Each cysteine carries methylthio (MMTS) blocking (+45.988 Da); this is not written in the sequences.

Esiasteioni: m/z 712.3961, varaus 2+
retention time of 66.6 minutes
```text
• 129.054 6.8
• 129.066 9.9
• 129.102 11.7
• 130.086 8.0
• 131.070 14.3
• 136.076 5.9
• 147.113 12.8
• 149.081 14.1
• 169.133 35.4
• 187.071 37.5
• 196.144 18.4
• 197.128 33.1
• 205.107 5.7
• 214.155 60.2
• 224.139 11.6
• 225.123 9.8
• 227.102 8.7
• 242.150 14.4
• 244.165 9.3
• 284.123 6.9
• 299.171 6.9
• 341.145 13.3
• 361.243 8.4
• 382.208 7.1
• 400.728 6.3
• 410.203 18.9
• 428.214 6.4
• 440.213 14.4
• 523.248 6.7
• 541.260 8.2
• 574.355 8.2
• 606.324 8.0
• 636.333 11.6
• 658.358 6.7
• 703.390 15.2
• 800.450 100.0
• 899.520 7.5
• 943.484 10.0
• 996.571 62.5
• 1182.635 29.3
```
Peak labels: 147.113 is y1 +K, 361.243 is y3 +TL, 574.355 is y5 +NV, 800.450 is y7 +PE, 400.728 is y7(2+), 899.520 is y8 +V, 996.571 is y9 +P, 1182.635 is y11 +GE, 242.150 is b2 +QI, 299.171 is b3 +G, 428.214 is b4 +E, 129.102 is y1-H2O, 130.086 is y1-NH3, 224.139 is b2-H2O, 225.123 is b2-NH3, 410.203 is b4-H2O, 606.324 is b6-H2O, 214.155 is a2, 169.133 is int PV-CO, 187.071 is int GE, 197.128 is int PV, 227.102 is int EP, 284.123 is int GEP, 341.145 is int PEN, 440.213 is int VPEN, 541.260 is int PENVT, 636.333 is int PVPENV
Ranking:
  QIGEPVPENVTLK [strong]
Molecular formula: C63H106N16O21; Monoisotopic mass: 1422.7718 Da; Precursor error: +4.1 ppm; Share of listed intensity explained: 81%; Bond coverage: 8 of 12

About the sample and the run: The material is from Marchantia polymorpha. Protease used: trypsin. For these measurements the instrument was Orbitrap Exploris 480 and fragmentation was done by HCD.